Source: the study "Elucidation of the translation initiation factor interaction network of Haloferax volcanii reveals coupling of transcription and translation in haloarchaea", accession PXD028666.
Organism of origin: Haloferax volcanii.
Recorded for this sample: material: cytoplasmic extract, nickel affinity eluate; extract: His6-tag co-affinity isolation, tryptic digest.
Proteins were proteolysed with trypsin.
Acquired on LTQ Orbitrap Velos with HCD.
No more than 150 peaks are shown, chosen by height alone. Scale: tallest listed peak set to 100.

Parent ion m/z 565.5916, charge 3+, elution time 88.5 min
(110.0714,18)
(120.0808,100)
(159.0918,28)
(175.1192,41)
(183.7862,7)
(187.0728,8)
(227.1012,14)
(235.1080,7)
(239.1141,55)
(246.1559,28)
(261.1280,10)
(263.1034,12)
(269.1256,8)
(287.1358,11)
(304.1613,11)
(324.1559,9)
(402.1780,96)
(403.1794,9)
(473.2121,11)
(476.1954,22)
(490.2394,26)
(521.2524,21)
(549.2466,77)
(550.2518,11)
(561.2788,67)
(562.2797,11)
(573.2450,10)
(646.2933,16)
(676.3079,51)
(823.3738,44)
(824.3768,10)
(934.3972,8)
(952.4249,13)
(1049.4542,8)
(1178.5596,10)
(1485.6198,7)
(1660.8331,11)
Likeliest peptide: THYFPPEFDAWER, 99%
PTMs: none
Formula: C81H103N19O22
Mass error: +0.3 ppm
Intensity explained: 86%
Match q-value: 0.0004
Protein: Winged helix-turn-helix transcriptional regulator (FQA18_15905, A0A558G7F8)
Protein positions: 56-68
Precursor neutral mass: 1693.753 Da
Labelled peaks:
175.1192: y_1
304.1613: y_2
490.2394: y_3
561.2788: y_4
676.3079: y_5
823.3738: y_6
952.4249: y_7
239.1141: b_2
402.1780: b_3
549.2466: b_4
646.2933: b_5
287.1358: y_2-NH3
473.2121: y_3-NH3
521.2524: a_4
187.0728: internal DA
227.1012: internal PE
235.1080: internal FD-CO
263.1034: internal FD
324.1559: internal PPE
110.0714: immonium H
120.0808: immonium F
159.0918: immonium W
403.1794: b_3 isotope
550.2518: b_4 isotope
562.2797: y_4 isotope
824.3768: y_6 isotope